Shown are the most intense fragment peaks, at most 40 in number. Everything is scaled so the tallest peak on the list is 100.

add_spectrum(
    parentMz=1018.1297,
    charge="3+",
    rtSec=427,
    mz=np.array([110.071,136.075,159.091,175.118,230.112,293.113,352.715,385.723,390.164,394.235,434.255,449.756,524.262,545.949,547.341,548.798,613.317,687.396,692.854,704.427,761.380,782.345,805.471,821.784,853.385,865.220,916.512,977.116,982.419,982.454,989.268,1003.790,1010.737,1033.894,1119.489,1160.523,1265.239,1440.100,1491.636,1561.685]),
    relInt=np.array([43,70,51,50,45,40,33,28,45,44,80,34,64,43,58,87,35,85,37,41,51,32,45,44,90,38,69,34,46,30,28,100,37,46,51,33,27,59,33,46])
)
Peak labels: y1 (175.12), y3 (524.26), y5 (782.35), y6 (853.39), y7 (982.42), y8 (1119.49), b1 (434.26), b2 (547.34), b3 (704.43), b3(2+) (352.72), b4 (805.47), b6(2+) (548.80), b7(2+) (613.32), b3-NH3 (687.40), b4-H2O(2+) (394.24), b5-NH3 (916.51), internal TQ (230.11), internal YE (293.11), H immonium (110.07), Y immonium (136.08), W immonium (159.09)
Likeliest peptide: [+304.2071]-EIR[+0.9840]TQYEAM[+15.9949]ASSNMHEAEEWYR (confidence 55%) or [+304.2071]-EIR[+0.9840]TQYEAMASSNM[+15.9949]HEAEEWYR (confidence 35%)
From protein: Glial fibrillary acidic protein (GFAP, P14136); Precursor neutral mass: 3051.367 Da

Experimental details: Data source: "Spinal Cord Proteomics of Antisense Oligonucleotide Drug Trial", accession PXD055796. The biological material was derived from Homo sapiens. Conditions of this sample: run type: fraction series; material: spinal cord tissue; extract: high-pH reversed-phase peptide fraction; fraction: 43. The peptides come from proteins digested with trypsin. Instrument used: Orbitrap Astral. Fragmentation used: HCD.